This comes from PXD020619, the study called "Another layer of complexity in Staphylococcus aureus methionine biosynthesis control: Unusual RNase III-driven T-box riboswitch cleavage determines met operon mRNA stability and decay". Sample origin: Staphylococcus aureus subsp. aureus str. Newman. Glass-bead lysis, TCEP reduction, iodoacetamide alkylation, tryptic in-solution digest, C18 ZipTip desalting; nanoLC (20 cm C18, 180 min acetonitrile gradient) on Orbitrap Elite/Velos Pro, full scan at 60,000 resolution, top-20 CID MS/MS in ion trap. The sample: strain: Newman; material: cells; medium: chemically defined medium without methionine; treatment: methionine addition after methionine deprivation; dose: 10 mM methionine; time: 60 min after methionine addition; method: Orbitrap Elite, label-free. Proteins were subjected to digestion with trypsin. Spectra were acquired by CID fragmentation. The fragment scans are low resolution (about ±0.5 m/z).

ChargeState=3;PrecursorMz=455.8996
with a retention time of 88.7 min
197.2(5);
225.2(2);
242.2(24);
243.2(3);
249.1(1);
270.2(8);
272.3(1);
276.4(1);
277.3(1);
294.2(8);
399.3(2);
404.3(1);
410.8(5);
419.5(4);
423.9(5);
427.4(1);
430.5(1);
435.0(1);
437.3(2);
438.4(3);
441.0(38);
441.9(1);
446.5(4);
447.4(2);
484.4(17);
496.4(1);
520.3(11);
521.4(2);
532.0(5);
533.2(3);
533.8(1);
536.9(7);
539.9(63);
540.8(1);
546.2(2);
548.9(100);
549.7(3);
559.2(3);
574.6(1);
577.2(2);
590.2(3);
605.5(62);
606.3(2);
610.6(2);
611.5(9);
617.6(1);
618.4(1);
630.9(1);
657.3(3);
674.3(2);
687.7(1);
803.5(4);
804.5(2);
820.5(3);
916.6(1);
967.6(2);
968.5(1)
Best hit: (cam)-VLEFYHPEFK
Posterior probability: 80%
Close rivals: other - 20%
Observed mass: 1364.677 Da
Peak annotations: a(2) 242.2, b(2) 270.2, y(2) 294.2, b(3) 399.3, y(6)^2 410.8, b(6)^2 423.9, y(7)^2 484.4, y(4) 520.3, y(4) isotope 521.4, b(8)^2 536.9, y(8)-H2O^2 539.9, y(8)^2 548.9, y(9)^2 605.5, b(9)^2 610.6, y(5) 657.3, y(6)-NH3 803.5, y(6)-NH3 isotope 804.5, y(6) 820.5